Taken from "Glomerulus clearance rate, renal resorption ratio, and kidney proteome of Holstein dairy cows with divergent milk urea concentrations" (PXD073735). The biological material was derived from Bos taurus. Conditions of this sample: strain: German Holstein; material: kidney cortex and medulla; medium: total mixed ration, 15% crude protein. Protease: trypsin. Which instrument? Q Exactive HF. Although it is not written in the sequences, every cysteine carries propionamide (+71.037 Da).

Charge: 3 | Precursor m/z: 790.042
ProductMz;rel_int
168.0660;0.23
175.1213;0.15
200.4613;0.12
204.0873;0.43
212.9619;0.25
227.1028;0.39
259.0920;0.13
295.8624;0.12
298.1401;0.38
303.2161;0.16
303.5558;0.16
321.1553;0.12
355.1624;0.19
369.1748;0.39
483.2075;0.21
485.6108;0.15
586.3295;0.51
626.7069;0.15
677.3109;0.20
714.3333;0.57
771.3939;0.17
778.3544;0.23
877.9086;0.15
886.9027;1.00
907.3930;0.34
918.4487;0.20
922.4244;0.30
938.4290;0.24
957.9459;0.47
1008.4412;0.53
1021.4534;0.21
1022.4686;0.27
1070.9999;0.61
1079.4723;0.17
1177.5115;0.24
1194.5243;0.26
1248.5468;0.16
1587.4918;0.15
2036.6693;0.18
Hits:
1. GAVPEAAPEQGLATEDMDGPEKR	high, 90%
Theoretical neutral mass: 2367.1013 Da
Bond coverage: 10 of 22
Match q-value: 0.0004
Organism: Bos taurus
Observed mass: 2367.104 Da
Residues whose order the peaks leave open: G1-V3, P8-L12, T14-D18, G19-E21
Ions assigned:
175.1213  y1
303.2161  y2
586.3295  y5
1177.5115  y10
1248.5468  y11
886.9027  y16++
922.4244  y17++
957.9459  y18++
1022.4686  y19++
1070.9999  y20++
714.3333  y20+++
877.9086  y16-H2O++
298.1401  PEA internal
355.1624  PEQ internal
369.1748  PEAA internal